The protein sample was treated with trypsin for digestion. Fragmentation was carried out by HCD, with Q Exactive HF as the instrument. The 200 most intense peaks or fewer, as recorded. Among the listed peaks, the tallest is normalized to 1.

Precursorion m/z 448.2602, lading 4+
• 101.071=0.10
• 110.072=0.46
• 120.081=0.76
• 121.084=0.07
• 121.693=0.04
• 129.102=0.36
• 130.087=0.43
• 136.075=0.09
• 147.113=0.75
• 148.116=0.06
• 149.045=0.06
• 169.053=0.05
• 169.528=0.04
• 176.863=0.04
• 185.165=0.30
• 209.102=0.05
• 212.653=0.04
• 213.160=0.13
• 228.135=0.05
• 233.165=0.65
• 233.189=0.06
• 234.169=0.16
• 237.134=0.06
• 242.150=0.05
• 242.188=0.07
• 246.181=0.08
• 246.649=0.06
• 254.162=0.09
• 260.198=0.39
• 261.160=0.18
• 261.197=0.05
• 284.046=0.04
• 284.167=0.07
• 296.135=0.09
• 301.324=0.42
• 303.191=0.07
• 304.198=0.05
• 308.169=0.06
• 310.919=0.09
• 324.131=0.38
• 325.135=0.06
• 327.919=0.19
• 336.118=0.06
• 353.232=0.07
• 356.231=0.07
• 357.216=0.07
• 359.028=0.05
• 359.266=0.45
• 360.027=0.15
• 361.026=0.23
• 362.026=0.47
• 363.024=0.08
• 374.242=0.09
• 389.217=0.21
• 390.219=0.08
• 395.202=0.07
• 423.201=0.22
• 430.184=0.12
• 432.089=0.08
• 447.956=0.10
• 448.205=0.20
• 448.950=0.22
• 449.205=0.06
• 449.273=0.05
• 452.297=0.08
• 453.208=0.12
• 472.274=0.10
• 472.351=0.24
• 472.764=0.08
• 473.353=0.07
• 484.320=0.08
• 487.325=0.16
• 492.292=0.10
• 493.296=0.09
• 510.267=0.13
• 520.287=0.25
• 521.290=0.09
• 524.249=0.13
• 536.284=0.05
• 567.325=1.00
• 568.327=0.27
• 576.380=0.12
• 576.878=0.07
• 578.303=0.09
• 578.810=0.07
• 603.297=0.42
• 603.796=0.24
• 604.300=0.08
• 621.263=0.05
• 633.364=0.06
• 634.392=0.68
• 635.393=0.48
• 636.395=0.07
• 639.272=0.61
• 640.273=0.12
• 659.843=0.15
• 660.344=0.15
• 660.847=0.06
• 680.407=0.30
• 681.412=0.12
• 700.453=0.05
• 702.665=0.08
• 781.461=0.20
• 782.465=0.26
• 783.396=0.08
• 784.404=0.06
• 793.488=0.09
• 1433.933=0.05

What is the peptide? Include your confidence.
N(+0.98)AHVTDPRVVDLLVIK
Confidence: highly likely

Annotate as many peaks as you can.
y1 (147.11), y2 (260.20), y3 (359.27), y4 (472.35), y6 (700.45), y10++ (576.38), b3 (324.13), b4 (423.20), b5 (524.25), b6 (639.27), b11++ (603.30), b12++ (659.84), y1-H2O (129.10), y1-NH3 (130.09), y2-H2O (242.19), b6-H2O (621.26), a3 (296.14), a4 (395.20), int PRV (353.23), int PRVV (452.30), int HVTD (453.21), int PRVVD (567.33), int PRVVDL (680.41), H immonium (110.07), y1 13C (148.12), b3 13C (325.14), y4 13C (473.35), int PRVVD 13C (568.33), y10++ 13C (576.88), b11++ 13C (603.80), b11++ 13C2 (604.30), b6 13C (640.27), b12++ 13C (660.34), b12++ 13C2 (660.85), int PRVVDL 13C (681.41)